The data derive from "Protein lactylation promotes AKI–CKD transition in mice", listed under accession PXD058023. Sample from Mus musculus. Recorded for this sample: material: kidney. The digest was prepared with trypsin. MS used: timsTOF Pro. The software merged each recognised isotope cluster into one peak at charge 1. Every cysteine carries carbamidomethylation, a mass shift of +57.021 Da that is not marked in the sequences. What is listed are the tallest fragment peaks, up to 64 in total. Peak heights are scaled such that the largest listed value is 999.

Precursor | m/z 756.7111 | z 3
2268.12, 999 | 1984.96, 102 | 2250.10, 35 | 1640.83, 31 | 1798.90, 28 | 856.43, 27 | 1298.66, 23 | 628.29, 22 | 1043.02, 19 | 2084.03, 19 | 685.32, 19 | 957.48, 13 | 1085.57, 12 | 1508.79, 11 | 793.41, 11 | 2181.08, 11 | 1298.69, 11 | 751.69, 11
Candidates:
  SPVADSAGWVDVDK(+86.04)ETLQHK, speculative, 35%
  something else, fair, 65%
Neutral mass: 2267.111 Da
Peak labels:
628.29	b7
685.32	b8
856.43	y14++
957.48	y16++
1298.66	y10
1640.83	y13
1798.90	y15
1984.96	b18
2084.03	y18
2181.08	y19
2268.12	prec